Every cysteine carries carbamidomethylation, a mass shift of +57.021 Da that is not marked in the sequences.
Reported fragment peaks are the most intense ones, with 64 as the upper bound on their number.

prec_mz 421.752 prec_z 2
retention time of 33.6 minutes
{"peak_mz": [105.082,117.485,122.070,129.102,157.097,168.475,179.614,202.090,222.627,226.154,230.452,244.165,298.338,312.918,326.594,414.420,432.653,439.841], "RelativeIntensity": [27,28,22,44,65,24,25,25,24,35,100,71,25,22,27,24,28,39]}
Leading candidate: VGLELSPK (0.90)
Modified residues: none
Monoisotopic mass: 841.4909 Da
Source protein: N-lysine methyltransferase SETD6 (SETD6, Q8TBK2)
Location: 32-39
Protein's organism: Homo sapiens
Precursor neutral mass: 841.489 Da
Peak identities: y2 = 244.165 | b2 = 157.097 | a2 = 129.102 | y2-H2O = 226.154

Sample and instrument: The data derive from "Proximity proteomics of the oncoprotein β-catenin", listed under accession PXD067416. Sample origin: Homo sapiens. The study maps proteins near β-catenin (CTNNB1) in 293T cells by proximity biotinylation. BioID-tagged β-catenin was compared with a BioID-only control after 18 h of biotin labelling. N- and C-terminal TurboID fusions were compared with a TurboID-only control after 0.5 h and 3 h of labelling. Sample details: strain: HEK293T; material: cells, streptavidin pull-down of biotinylated proteins; treatment: biotin; dose: 500 µM biotin; time: 3 h biotin labelling; medium: DMEM with 10% fetal bovine serum. Digestion enzyme: trypsin. Spectra from LTQ Orbitrap Velos, fragmentation method HCD.